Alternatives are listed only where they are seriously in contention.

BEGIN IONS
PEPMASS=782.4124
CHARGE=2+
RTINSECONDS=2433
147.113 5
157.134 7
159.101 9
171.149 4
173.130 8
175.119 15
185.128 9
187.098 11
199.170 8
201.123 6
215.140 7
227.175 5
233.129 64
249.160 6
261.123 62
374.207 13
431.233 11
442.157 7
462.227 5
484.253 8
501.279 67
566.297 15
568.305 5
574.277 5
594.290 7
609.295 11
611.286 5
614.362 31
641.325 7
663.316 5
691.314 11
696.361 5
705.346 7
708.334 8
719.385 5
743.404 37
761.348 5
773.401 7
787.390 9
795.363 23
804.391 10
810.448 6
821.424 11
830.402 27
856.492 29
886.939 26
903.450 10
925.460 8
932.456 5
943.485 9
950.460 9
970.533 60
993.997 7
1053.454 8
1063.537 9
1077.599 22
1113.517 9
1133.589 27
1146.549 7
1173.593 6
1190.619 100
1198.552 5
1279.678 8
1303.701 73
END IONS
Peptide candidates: {"PYLGYNLEIPTQR": "very strong"}
Bond coverage: 9 of 12
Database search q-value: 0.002
Neutral mass: 1562.810 Da
Residues the ladder does not order: P1-Y2, P10-Q12
Marked peaks: 175.119 y1; 233.129 a2; 261.123 b2; 374.207 b3; 431.233 b4; 484.253 y4-NH3; 501.279 y4; 566.297 a5; 594.290 b5; 614.362 y5; 691.314 b6-NH3; 708.334 b6; 743.404 y6; 773.401 p-H2O^2; 804.391 b7-NH3; 821.424 b7; 856.492 y7; 932.456 b8-H2O; 950.460 b8; 970.533 y8; 1063.537 b9; 1133.589 y9; 1173.593 y10-NH3; 1190.619 y10; 1303.701 y11

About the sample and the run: Biological source: Arabidopsis thaliana. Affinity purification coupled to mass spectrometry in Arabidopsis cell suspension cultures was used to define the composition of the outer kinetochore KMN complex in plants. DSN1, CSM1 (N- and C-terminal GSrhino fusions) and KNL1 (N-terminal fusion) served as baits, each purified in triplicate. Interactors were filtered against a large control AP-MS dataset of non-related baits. Experimental condition: material: cell suspension culture; extract: GSrhino affinity purification, on-bead digest. Proteolysis: trypsin. The spectra were recorded on Q Exactive.